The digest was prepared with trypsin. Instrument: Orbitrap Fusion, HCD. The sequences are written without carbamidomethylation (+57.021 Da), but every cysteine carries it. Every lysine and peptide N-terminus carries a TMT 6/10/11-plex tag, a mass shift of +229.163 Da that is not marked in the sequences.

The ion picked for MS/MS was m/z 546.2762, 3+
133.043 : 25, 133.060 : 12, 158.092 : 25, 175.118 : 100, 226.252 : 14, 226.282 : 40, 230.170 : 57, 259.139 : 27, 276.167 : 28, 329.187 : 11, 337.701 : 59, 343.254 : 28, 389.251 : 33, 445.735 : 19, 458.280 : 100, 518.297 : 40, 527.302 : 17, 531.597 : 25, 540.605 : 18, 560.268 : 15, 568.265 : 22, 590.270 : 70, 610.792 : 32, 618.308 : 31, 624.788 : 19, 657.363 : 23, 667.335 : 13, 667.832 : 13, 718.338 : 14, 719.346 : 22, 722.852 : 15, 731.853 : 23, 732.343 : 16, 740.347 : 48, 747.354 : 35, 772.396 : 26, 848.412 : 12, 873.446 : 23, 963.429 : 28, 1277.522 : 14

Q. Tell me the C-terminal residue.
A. The residue is arginine (R).

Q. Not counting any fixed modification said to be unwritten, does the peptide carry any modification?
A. No, none.

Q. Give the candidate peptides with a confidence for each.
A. LDCETDREITR, very high, 99%

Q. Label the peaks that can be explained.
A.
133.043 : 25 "immonium C(cam)", 133.060 : 12 "unknown", 158.092 : 25 "y(1)-NH3", 175.118 : 100 "y(1)", 226.252 : 14 "unknown", 226.282 : 40 "unknown", 230.170 : 57 "tag ion", 259.139 : 27 "y(2)-NH3", 276.167 : 28 "y(2)", 329.187 : 11 "y(5)-NH3 2+", 337.701 : 59 "y(5) 2+", 343.254 : 28 "b(1)", 389.251 : 33 "y(3)", 445.735 : 19 "y(7) 2+", 458.280 : 100 "b(2)", 518.297 : 40 "y(4)", 527.302 : 17 "unknown", 531.597 : 25 "unknown", 540.605 : 18 "p-NH3 3+", 560.268 : 15 "b(7) 2+", 568.265 : 22 "unknown", 590.270 : 70 "y(9) 2+", 610.792 : 32 "unknown", 618.308 : 31 "b(3)", 624.788 : 19 "b(8) 2+", 657.363 : 23 "y(5)-NH3", 667.335 : 13 "unknown", 667.832 : 13 "unknown", 718.338 : 14 "unknown", 719.346 : 22 "unknown", 722.852 : 15 "b(10)-H2O 2+", 731.853 : 23 "b(10) 2+", 732.343 : 16 "unknown", 740.347 : 48 "unknown", 747.354 : 35 "b(4)", 772.396 : 26 "y(6)-NH3", 848.412 : 12 "unknown", 873.446 : 23 "y(7)-NH3", 963.429 : 28 "b(6)", 1277.522 : 14 "unknown"

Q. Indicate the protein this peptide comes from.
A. Ras-related protein Rab-12 (RAB12, Q6IQ22), residues 157 to 167.

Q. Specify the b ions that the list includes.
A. b1, b2, b3, b4, b6, b7, b8 and b10.